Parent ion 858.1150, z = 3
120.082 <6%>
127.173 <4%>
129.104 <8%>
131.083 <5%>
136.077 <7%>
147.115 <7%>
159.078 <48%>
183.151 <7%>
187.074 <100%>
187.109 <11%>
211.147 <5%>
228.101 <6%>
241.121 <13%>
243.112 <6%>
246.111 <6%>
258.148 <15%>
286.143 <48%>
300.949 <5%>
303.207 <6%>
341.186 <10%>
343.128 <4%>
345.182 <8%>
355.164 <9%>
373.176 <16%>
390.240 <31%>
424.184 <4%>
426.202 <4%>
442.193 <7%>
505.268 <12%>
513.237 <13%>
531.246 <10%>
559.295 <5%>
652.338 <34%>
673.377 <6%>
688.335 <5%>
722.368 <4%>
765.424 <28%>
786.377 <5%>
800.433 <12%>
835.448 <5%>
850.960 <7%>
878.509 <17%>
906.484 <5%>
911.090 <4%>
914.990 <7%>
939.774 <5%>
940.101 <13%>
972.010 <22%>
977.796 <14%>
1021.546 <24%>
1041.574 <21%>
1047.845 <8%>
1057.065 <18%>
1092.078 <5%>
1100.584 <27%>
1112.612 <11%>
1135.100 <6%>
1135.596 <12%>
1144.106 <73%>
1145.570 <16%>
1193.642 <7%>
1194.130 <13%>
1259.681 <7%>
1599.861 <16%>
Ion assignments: y1+ +K = 147.12, y3+ +GV = 303.21, y4+ +S = 390.24, y5+ +D = 505.27, y6+ +F = 652.34, y7+ +I = 765.42, y8+ +L = 878.51, y9+ +Y = 1041.57, y10+ +A = 1112.61, y11+ +F = 1259.68, y14+ +PDK = 1599.86, y14++ = 800.43, y15++ +T = 850.96, y16++ +Q = 914.99, y17++ +N = 972.01, y18++ +V = 1021.55, y19++ +A = 1057.07, y20++ +S = 1100.58, y21++ +S = 1144.11, y22++ +V = 1193.64, b2+ +DA = 187.07, b3+ +V = 286.14, b4+ +S = 373.18, b6+ +SA = 531.25, y1-H2O+ = 129.10, y4-NH3++ = 187.11, y16-NH3++ = 906.48, y20-NH3++ = 1092.08, y21-H2O++ = 1135.10, b4-H2O+ = 355.16, b6-H2O+ = 513.24, a2+ = 159.08, a3+ = 258.15, a4+ = 345.18, internal SSA-H2O = 228.10, internal NQ = 243.11, internal SSA = 246.11, internal PDK = 341.19, internal PDKFA = 559.30, imm. F = 120.08, imm. Y = 136.08, y21-H2O++ iso1 = 1135.60
Shortlist:
  DAVSSAVNQTPDKFAYLIFDSGVK (confidence 99%)
PTMs: none
Calculated monoisotopic mass: 2571.2857 Da
Error: +14.6 ppm
Backbone bonds with an ion: 19 of 23
Protein: Flavocytochrome c (RAK27_07835, A0AAW9K2B2)
Species: Carnobacterium maltaromaticum
Observed mass: 2571.323 Da
Order taken from the database: D1-A2, P11-K13, G22-V23

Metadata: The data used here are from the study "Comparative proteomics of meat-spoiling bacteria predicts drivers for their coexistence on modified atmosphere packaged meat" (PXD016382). Conditions of this sample: material: bacterial cells; medium: meat simulation medium; time: exponential growth phase. Peptides were generated by digestion with trypsin. Acquisition: HCD on Q Exactive HF-X.